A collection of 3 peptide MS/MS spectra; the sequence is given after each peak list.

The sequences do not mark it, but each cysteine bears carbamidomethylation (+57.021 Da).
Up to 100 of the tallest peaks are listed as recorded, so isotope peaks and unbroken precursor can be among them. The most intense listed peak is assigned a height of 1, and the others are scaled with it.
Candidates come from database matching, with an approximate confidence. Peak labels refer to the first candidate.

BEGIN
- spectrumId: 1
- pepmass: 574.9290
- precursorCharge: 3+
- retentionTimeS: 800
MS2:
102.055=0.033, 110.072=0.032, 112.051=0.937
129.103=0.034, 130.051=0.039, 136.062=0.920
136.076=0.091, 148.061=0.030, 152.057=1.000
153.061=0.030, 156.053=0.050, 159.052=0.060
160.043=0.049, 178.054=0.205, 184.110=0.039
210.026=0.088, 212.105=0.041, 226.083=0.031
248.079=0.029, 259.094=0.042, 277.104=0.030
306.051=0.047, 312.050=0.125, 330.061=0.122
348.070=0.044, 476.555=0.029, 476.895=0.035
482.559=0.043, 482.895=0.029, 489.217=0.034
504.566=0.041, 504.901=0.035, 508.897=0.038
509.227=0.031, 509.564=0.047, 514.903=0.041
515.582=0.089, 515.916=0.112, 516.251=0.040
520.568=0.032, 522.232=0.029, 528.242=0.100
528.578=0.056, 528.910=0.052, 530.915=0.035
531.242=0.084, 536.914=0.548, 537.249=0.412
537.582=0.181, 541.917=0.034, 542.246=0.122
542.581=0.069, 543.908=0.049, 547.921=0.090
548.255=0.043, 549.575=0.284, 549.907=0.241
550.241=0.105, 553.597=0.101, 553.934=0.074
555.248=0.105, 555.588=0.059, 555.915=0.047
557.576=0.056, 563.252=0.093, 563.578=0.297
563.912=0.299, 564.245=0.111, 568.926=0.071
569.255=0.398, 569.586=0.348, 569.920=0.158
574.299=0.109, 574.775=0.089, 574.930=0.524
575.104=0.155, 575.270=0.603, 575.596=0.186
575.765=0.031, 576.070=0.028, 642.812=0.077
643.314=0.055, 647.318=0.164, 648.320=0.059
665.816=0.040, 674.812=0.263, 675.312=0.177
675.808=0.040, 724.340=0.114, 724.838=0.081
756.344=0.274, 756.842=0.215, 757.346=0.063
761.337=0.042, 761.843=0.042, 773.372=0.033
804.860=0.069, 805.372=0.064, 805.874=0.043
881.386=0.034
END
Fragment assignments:
mz,ion
647.318,y5
881.386,y7 +SM[+15.9949]
674.812,y11²⁺
756.344,y12²⁺ +Y
504.566,y12³⁺
804.860,y13²⁺ +P
536.914,y13³⁺
212.105,b2 +NP
642.812,y11-CH4SO²⁺
665.816,y11-H2O²⁺
724.340,y12-CH4SO²⁺
184.110,a2
553.597,precursor-CH4SO³⁺
568.926,precursor-H2O³⁺
569.255,precursor-NH3³⁺
574.930,precursor³⁺
110.072,imm H
136.076,imm Y
504.901,y12³⁺ M+1
537.249,y13³⁺ M+1
537.582,y13³⁺ M+2
553.934,precursor-CH4SO³⁺ M+1
569.586,precursor-NH3³⁺ M+1
569.920,precursor-NH3³⁺ M+2
575.270,precursor³⁺ M+1
643.314,y11-CH4SO²⁺ M+1
648.320,y5 M+1
675.312,y11²⁺ M+1
675.808,y11²⁺ M+2
724.838,y12-CH4SO²⁺ M+1
756.842,y12²⁺ M+1
757.346,y12²⁺ M+2
Hits:
1. NPYSRHSSM[+15.9949]PRPDY, 95%
Bond coverage: 5 of 13

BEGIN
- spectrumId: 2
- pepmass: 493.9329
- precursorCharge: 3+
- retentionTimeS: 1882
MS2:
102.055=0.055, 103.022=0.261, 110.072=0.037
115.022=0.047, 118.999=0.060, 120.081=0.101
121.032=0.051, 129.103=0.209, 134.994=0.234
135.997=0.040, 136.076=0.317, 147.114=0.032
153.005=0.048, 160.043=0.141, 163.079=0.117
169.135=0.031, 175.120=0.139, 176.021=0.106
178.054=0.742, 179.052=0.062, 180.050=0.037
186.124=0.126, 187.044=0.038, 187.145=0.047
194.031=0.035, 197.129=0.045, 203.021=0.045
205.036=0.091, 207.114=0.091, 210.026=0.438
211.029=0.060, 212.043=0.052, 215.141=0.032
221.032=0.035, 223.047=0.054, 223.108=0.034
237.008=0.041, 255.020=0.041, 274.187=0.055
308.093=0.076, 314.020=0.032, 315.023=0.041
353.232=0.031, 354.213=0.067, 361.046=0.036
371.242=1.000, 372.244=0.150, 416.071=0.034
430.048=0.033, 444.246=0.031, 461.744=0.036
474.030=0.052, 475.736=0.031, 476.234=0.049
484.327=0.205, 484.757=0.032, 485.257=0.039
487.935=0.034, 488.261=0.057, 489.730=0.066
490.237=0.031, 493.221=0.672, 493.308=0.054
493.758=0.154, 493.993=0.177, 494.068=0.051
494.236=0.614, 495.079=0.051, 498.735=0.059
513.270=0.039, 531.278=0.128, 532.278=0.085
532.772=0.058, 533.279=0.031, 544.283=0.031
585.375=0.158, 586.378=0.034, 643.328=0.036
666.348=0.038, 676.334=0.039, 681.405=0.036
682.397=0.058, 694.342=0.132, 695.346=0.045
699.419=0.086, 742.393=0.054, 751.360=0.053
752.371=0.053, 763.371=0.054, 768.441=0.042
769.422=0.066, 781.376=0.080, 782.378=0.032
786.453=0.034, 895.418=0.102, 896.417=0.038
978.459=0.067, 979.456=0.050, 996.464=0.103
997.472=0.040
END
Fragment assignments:
mz,ion
175.120,y1 +R
274.187,y2 +V
371.242,y3 +P
186.124,y3²⁺
484.327,y4 +L
585.375,y5 +T
699.419,y6 +N
786.453,y7 +S
444.246,b4
531.278,b5 +S
694.342,b6 +Y
781.376,b7 +S
895.418,b8 +N
996.464,b9 +T
498.735,b9²⁺
353.232,y3-H2O
354.213,y3-NH3
681.405,y6-H2O
682.397,y6-NH3
768.441,y7-H2O
769.422,y7-NH3
513.270,b5-H2O
676.334,b6-H2O
763.371,b7-H2O
978.459,b9-H2O
489.730,b9-H2O²⁺
666.348,a6
487.935,precursor-H2O³⁺
488.261,precursor-NH3³⁺
169.135,internal PV-CO
187.145,internal TL-CO
197.129,internal PV
215.141,internal TL
136.076,imm Y
372.244,y3 M+1
532.278,b5 M+1
533.279,b5 M+2
586.378,y5 M+1
695.346,b6 M+1
782.378,b7 M+1
896.417,b8 M+1
979.456,b9-H2O M+1
997.472,b9 M+1
Hits:
1. KLSDSYSNTLPVR, 99%
Bond coverage: 9 of 12

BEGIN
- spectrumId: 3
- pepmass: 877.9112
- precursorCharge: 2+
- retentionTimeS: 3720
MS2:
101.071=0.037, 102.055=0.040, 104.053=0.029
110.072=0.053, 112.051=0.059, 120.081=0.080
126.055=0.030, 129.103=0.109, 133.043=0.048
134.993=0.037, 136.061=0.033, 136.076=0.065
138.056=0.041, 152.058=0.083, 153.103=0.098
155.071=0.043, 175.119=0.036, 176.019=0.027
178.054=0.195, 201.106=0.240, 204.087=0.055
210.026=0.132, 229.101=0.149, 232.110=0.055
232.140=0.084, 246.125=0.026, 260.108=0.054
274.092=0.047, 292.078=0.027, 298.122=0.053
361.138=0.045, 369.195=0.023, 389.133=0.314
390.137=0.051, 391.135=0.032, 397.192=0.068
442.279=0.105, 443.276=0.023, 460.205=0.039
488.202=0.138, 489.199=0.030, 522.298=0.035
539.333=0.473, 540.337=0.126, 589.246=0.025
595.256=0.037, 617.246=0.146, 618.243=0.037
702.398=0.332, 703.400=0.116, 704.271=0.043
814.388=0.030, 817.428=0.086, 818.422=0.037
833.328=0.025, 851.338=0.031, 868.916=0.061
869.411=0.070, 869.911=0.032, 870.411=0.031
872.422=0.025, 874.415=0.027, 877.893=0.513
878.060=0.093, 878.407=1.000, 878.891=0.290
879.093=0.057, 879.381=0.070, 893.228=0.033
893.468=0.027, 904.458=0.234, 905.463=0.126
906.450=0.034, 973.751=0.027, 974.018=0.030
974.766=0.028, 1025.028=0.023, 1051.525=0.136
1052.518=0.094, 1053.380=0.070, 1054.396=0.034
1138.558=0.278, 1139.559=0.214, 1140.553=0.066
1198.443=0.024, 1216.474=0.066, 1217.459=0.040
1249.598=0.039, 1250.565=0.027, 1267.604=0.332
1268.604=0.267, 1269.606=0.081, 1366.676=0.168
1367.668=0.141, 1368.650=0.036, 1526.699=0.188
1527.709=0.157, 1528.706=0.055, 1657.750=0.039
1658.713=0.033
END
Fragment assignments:
mz,ion
175.119,y1 +R
232.140,y2 +G
442.279,y4 +PL
539.333,y5 +P
702.398,y6 +Y
817.428,y7 +D
904.458,y8 +S
1051.525,y9 +F
1138.558,y10 +S
1267.604,y11 +E
1366.676,y12 +V
1526.699,y13 +C
1657.750,y14 +M
229.101,b2 +PM
389.133,b3 +C
488.202,b4 +V
617.246,b5 +E
704.271,b6 +S
851.338,b7 +F
1216.474,b10 +SDY
522.298,y5-NH3
1249.598,y11-H2O
1250.565,y11-NH3
833.328,b7-H2O
201.106,a2
361.138,a3
460.205,a4
589.246,a5
232.110,internal CV-CO
260.108,internal CV
292.078,internal MC
102.055,imm E
104.053,imm M
120.081,imm F
133.043,imm C(cam)
136.076,imm Y
390.137,b3 M+1
540.337,y5 M+1
703.400,y6 M+1
905.463,y8 M+1
1139.559,y10 M+1
1140.553,y10 M+2
1268.604,y11 M+1
1269.606,y11 M+2
1367.668,y12 M+1
1527.709,y13 M+1
1528.706,y13 M+2
Hits:
1. PMCVESFSDYPPLGR, 99%
Bond coverage: 13 of 14

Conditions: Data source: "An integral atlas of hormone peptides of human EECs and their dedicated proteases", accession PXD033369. The sample was taken from Homo sapiens. Human ileum-derived organoids with doxycycline-inducible NEUROG3 were differentiated into enteroendocrine cells to study prohormone processing. CRISPR-Cas9 knockouts of hormone-processing proteases (PCSK1, PCSK2, PCSK1/PCSK2, CPE, CPB1 and others) were compared with parental and wild-type sibling clones by peptidomics of intracellular lysates and stimulated secretomes, in technical triplicates. The sample: genotype: PCSK1 knockout. Digestion was done with trypsin. These spectra were measured on Orbitrap Exploris 480.